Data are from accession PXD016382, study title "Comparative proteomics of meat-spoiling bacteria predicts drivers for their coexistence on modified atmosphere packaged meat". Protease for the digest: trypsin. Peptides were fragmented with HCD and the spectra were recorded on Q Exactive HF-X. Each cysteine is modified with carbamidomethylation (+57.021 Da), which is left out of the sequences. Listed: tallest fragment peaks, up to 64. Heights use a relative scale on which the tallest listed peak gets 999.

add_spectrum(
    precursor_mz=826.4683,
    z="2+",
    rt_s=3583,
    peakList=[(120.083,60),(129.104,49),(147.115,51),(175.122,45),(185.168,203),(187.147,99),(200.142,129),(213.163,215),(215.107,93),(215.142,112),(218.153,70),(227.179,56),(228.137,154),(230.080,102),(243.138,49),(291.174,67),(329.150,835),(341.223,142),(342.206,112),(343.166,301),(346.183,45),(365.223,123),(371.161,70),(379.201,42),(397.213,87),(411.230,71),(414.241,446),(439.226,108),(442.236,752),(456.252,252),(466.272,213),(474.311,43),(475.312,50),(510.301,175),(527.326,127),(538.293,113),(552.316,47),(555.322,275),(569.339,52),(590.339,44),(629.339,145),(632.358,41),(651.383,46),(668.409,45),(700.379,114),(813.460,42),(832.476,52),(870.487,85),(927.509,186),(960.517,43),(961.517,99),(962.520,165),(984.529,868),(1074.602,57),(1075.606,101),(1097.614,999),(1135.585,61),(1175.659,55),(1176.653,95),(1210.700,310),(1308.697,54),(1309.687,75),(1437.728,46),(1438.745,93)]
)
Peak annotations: 147.115 y1 +K, 218.153 y2 +A, 365.223 y3 +F, 466.272 y4 +T, 629.339 y5 +Y, 700.379 y6 +A, 813.460 y7 +L, 870.487 y8 +G, 927.509 y9 +G, 984.529 y10 +G, 1097.614 y11 +I, 1210.700 y12 +I, 215.107 b2 +VD, 329.150 b3 +N, 442.236 b4 +L, 555.322 b5 +I, 668.409 b6 +I, 129.104 y1-H2O, 200.142 y2-H2O, 538.293 b5-NH3, 651.383 b6-NH3, 414.241 a4, 527.326 a5, 227.179 internal-LI, 228.137 internal-NL, 230.080 internal-DN, 341.223 internal-NLI, 343.166 internal-DNL, 456.252 internal-DNLI, 120.083 imm. F
Best match: VDNLIIGGGLAYTFAK (almost certain, 99%)
Error: +14.5 ppm
Matched intensity: 72%
Bonds covered: 14 of 15
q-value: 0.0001
Protein's organism: Brochothrix thermosphacta
Neutral mass: 1650.922 Da